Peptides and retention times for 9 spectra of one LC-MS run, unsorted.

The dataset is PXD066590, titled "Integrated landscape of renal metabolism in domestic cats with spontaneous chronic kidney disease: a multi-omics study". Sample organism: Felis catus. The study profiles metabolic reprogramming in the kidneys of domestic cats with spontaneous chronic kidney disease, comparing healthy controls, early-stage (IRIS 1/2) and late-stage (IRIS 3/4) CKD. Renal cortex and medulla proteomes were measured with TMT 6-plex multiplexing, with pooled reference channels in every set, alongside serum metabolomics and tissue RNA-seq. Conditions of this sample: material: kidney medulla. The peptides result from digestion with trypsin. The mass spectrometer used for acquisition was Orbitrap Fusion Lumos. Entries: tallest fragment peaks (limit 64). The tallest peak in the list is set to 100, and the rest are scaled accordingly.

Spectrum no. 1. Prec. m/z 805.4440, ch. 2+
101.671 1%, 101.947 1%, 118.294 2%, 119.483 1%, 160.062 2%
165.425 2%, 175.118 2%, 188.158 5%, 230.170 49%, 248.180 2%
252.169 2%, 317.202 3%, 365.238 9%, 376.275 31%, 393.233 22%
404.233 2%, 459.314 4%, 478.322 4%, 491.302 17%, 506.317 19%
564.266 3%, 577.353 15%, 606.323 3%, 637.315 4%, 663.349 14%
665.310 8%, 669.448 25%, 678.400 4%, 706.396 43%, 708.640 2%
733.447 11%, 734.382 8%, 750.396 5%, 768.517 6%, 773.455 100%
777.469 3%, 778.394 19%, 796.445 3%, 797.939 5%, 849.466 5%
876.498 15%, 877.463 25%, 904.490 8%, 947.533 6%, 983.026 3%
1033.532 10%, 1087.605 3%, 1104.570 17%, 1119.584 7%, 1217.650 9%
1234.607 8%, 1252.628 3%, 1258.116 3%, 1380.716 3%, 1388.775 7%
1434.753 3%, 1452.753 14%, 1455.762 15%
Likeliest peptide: [TMT6plex]-YLAEVAAGDDK[TMT6plex]
Estimated probability: 0.99
Competing matches: none
What each peak is: tag ion 230.170 | b4 706.396 | y1 376.275 | b1 393.233 | b2 506.317 | y9 1104.570 | y2 491.302 | b3 577.353 | b6 876.498 | y4 663.349 | y8 1033.532 | a1 365.238 | y10 1217.650 | y7 904.490 | y5 734.382 | b10 1234.607 | b9 1119.584 | b7 947.533 | a4 678.400 | a2 478.322 | y3 606.323 | precursor-H2O(2+) 796.445
Another precursor seems to contribute: [TMT6plex]-SSC[Carbamidomethyl]TIVPLM[Oxidation]K[TMT6plex]/2 at m/z 805.46, with b2 404.233 | b3 564.266 | b4 665.310 | y4 733.447 | b5 778.394 | b6 877.463 | b8 1087.605
tR = 81.8 min

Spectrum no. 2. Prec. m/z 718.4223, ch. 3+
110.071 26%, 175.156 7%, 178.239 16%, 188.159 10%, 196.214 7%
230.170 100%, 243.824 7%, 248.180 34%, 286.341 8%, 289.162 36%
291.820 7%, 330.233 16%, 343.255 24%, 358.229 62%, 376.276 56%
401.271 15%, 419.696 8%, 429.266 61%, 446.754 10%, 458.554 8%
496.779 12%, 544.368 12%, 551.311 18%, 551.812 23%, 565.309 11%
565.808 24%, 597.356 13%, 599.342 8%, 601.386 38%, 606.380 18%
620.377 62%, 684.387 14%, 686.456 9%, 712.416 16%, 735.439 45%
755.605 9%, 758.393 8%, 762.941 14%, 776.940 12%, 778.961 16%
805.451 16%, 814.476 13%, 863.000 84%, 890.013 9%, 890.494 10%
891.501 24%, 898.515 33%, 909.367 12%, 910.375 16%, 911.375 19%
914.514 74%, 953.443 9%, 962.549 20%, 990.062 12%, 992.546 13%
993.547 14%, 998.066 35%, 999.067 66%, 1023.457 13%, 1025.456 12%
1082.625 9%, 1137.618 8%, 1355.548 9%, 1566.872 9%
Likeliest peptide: [TMT6plex]-QAPASPTK[TMT6plex]PSEGPAK[TMT6plex]
Estimated probability: 0.99
Competing matches: none
What each peak is: tag ion 230.170 | y13(2+) 863.000 | y7 914.514 | b1 358.229 | b8(2+) 620.377 | b2 429.266 | y1 376.276 | y10(2+) 735.439 | y4 601.386 | y14(2+) 898.515 | a1 330.233 | b12(2+) 805.451 | y11(2+) 778.961 | b10(2+) 712.416 | a2 401.271 | b5 684.387 | y12(2+) 814.476 | b4 597.356 | y3 544.368 | b11(2+) 776.940 | y14-NH3(2+) 890.013
tR = 24.6 min

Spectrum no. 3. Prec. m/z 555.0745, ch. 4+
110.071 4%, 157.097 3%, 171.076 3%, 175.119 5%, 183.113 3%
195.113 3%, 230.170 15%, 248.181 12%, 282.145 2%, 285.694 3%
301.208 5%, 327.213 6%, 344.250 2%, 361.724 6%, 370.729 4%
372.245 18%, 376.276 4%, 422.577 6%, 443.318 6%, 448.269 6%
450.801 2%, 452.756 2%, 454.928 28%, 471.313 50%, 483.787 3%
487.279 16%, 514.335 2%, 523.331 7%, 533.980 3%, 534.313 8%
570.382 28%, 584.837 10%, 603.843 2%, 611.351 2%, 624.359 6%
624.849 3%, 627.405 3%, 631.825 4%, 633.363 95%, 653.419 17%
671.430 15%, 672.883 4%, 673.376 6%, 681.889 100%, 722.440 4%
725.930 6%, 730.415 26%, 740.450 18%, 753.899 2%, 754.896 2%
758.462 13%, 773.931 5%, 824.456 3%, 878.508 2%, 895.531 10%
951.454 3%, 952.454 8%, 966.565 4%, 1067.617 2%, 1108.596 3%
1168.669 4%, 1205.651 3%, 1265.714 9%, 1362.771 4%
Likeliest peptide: [TMT6plex]-AAVVTSPPPTTAPHK[TMT6plex]ER
Estimated probability: 0.99
Competing matches: none
What each peak is: y10(2+) 681.889 | y9(2+) 633.363 | b3 471.313 | b4 570.382 | y10(3+) 454.928 | y11(2+) 730.415 | b6-H2O 740.450 | b2 372.245 | b5-H2O 653.419 | y11(3+) 487.279 | tag ion 230.170 | b5 671.430 | b6 758.462 | y8(2+) 584.837 | y5 895.531 | y9 1265.714 | y7(2+) 534.313 | y9(3+) 422.577 | a3 443.318 | y5(2+) 448.269 | y9-H2O(2+) 624.359 | y10-NH3(2+) 673.376 | y1 175.119 | b1 301.208 | y12(2+) 773.931 | y10-H2O(2+) 672.883 | y6 966.565 | Imm-H 110.071 | y10 1362.771 | y8 1168.669 | int PP 195.113 | y6(2+) 483.787 | y13(2+) 824.456 | y9-NH3(2+) 624.849 | int SPP 282.145 | y7 1067.617 | y5-NH3 878.508 | a2 344.250
tR = 23.9 min

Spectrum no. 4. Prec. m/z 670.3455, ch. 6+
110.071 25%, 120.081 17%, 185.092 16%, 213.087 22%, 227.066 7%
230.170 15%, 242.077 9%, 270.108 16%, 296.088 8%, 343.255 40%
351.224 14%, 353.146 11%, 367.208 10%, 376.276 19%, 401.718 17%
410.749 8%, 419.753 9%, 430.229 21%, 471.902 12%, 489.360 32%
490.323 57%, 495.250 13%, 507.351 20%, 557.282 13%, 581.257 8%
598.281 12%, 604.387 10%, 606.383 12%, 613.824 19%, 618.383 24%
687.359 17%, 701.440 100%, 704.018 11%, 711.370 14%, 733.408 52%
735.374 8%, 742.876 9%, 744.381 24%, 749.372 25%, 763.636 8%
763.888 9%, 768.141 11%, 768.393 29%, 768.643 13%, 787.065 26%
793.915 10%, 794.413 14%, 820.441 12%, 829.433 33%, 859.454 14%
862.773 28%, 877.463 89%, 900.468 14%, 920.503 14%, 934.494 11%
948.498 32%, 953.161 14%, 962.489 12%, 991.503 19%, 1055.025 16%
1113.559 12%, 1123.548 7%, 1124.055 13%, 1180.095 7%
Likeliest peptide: [TMT6plex]-LFQDSGAPDGTLNIIHGQHEAVNFIC[Carbamidomethyl]DHPDIK[TMT6plex]
Estimated probability: 0.99
Competing matches: none
What each peak is: y4 701.440 | b6 877.463 | b2 490.323 | b4 733.408 | b1 343.255 | y12(2+) 829.433 | y2 489.360 | b7 948.498 | y20(3+) 862.773 | y18(3+) 787.065 | Imm-H 110.071 | y17(3+) 749.372 | b3 618.383 | y10(2+) 744.381 | int PD 213.087 | y8(2+) 613.824 | y1 376.276 | y24(3+) 991.503 | Imm-F 120.081 | y9(2+) 687.359 | int PDG 270.108 | int PD-CO 185.092 | y16(2+) 1055.025 | tag ion 230.170 | y21(3+) 900.468 | y4(2+) 351.224 | y11(2+) M+1 794.413 | y23(3+) 953.161 | a7 920.503 | b6-H2O 859.454 | y7(2+) 557.282 | y17(2+) M+1 1124.055 | y7 1113.559 | int PDGTLN 598.281 | b5 820.441 | y14(2+) 962.489 | y11(2+) 793.915 | y3 604.387 | y5(2+) 419.753 | y10-H2O(2+) 735.374 | y5-H2O(2+) 410.749 | y18(2+) 1180.095 | y17(2+) 1123.548
tR = 129.0 min

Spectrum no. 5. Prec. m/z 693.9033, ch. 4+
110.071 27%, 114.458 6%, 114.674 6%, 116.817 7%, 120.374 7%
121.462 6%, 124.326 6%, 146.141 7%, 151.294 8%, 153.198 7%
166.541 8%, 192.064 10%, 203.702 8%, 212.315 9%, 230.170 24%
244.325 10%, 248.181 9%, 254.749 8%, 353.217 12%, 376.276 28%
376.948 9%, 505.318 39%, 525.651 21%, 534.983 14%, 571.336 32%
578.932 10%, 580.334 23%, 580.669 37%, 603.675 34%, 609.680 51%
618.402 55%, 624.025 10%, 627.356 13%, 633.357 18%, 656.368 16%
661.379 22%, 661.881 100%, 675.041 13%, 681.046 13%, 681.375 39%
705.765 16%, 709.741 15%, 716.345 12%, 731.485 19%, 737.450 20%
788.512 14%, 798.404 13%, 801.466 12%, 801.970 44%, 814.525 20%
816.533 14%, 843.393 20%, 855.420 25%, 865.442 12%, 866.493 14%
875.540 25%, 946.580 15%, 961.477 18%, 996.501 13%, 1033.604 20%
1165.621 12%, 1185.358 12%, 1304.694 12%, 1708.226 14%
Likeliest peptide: [TMT6plex]-K[TMT6plex]GEK[TMT6plex]DVEEHSASGILEK[TMT6plex]
Estimated probability: 0.99
Competing matches: none
What each peak is: y3 618.402 | b10(3+) 609.680 | b8(2+) 801.970 | y2 505.318 | b13(3+) 681.375 | b9(3+) 580.669 | y1 376.276 | Imm-H 110.071 | y6 875.540 | tag ion 230.170 | b7(2+) 737.450 | y8 1033.604 | y4 731.485 | b11(3+) 633.357 | y7 946.580 | b8(3+) 534.983 | y5 788.512
tR = 34.9 min

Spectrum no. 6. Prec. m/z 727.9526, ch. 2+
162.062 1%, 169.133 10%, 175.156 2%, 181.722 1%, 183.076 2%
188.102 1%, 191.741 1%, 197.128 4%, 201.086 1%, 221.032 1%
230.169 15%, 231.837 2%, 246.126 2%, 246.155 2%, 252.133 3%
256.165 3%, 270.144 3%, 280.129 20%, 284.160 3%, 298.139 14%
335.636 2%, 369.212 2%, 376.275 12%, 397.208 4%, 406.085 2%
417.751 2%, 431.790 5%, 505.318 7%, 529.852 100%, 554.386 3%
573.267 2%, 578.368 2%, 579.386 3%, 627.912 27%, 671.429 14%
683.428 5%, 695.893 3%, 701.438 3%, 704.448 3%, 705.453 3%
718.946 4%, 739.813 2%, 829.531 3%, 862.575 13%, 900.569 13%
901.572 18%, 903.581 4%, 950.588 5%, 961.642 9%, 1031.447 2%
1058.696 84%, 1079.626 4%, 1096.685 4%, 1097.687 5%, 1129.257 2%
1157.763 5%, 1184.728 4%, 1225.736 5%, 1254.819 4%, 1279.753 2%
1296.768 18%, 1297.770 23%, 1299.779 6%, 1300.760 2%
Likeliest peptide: [Acetyl]-ASPVPVK[TMT6plex]EK[TMT6plex]
Estimated probability: 0.99
Competing matches: none
What each peak is: y5(2+) 529.852 | y5 1058.696 | y7(2+) 627.912 | b3-H2O 280.129 | tag ion 230.169 | y8(2+) 671.429 | b3 298.139 | y3 862.575 | y1 376.275 | int PV-CO 169.133 | y4 961.642 | y2 505.318 | y6 1157.763 | int PVK[TMT6plex]E 683.428 | b7 950.588 | precursor-H2O(2+) 718.946 | y7 1254.819 | b8 1079.626 | int PV 197.128 | b4 397.208 | int PVK[TMT6plex] 554.386 | y6(2+) 579.386 | int SPV 284.160 | a3 270.144 | a4 369.212 | b2-H2O 183.076 | b2 201.086
tR = 41.1 min

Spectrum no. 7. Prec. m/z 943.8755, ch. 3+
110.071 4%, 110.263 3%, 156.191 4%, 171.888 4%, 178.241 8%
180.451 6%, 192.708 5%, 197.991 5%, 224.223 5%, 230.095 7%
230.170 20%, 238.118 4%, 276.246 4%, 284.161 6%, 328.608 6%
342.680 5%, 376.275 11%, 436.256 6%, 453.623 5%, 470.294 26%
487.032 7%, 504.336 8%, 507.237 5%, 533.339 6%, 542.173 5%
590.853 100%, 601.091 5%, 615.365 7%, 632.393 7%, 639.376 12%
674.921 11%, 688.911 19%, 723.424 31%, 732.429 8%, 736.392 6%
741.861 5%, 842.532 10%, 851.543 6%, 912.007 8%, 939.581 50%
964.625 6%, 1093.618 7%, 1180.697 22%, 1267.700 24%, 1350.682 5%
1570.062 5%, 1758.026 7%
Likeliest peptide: [TMT6plex]-K[TMT6plex]TYITDPVSVPC[Carbamidomethyl]APPLQQK[TMT6plex]
Estimated probability: 0.99
Competing matches: none
What each peak is: b6(2+) 590.853 | y6 939.581 | b9-H2O(2+) 723.424 | y6(2+) 470.294 | y9 1267.700 | b6 1180.697 | tag ion 230.170 | b8(2+) 688.911 | b7(2+) 639.376 | y1 376.275 | y5 842.532 | y2 504.336 | b9(2+) 732.429 | y3 632.393 | y3-NH3 615.365 | b5(2+) 533.339 | b4 964.625 | int PPLQ 436.256 | b3 851.543 | int PVS 284.161
tR = 110.4 min

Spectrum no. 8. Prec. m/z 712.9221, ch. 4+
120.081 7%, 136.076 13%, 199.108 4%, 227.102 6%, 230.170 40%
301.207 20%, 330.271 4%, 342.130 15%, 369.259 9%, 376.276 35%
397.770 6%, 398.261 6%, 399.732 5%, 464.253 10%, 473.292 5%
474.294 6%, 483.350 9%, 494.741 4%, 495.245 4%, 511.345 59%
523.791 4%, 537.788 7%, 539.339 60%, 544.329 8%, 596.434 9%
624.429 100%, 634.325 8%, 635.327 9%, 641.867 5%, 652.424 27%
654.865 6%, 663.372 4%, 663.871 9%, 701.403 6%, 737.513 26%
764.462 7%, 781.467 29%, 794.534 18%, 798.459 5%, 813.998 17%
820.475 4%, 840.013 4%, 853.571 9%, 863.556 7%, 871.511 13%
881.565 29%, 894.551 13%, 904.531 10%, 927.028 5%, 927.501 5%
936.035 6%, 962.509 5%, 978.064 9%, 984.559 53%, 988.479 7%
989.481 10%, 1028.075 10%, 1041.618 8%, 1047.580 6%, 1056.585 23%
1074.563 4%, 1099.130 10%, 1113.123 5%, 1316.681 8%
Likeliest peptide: [TMT6plex]-APIILGSPEDVK[TMT6plex]EFLEIYK[TMT6plex]
Estimated probability: 0.99
Competing matches: none
What each peak is: b4 624.429 | y2 539.339 | b3 511.345 | y12(2+) 984.559 | tag ion 230.170 | y1 376.276 | b7 881.565 | y4 781.467 | y3 652.424 | b5 737.513 | y14(2+) 1056.585 | b1 301.207 | b6 794.534 | y9(2+) 813.998 | int PED 342.130 | y5 894.551 | Imm-Y 136.076 | y10(2+) 871.511 | b16(2+) 1099.130 | y13(2+) 1028.075 | b13(2+) 904.531 | a4 596.434 | b14(2+) 978.064 | a7 853.571 | a3 483.350 | y6 1041.618 | b7-H2O 863.556 | y8(2+) 764.462 | Imm-F 120.081 | int EDVK[TMT6plex] 701.403 | b2 398.261 | int PE 227.102 | y14-H2O(2+) 1047.580 | y11(2+) 936.035 | int PEDVK[TMT6plex]E 927.501 | int PEDVK[TMT6plex] 798.459 | y11-H2O(2+) 927.028 | y15(2+) 1113.123 | int PE-CO 199.108 | b12(2+) 840.013
tR = 154.5 min

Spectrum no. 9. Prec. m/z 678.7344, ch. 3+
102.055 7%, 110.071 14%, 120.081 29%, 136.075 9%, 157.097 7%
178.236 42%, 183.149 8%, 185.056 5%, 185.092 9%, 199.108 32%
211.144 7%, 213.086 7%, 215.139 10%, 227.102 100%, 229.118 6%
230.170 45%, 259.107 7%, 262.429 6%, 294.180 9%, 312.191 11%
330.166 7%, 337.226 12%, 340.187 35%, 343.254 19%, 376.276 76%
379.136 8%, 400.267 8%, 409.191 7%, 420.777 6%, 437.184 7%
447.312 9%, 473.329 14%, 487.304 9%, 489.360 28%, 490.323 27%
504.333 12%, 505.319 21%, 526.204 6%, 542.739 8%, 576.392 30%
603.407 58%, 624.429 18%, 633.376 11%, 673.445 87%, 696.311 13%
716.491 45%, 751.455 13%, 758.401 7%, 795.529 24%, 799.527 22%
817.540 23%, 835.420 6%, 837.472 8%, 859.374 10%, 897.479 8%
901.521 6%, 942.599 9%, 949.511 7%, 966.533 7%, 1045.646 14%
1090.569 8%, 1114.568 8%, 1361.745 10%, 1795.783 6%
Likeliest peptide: [TMT6plex]-IFLITLDNSDPSLK[TMT6plex]
Estimated probability: 0.99
Competing matches: none
What each peak is: y4 673.445 | y1 376.276 | b3 603.407 | b4 716.491 | tag ion 230.170 | y3 576.392 | Imm-F 120.081 | y2 489.360 | b2 490.323 | b5 817.540 | b5-H2O 799.527 | b1 343.254 | b7 1045.646 | y4(2+) 337.226 | b10 1361.745 | int IT 215.139 | int PS 185.092 | y13-H2O(2+) 837.472 | int TLD 330.166 | int PS-CO 157.097 | int DP 213.086 | int LD 229.118
tR = 152.6 min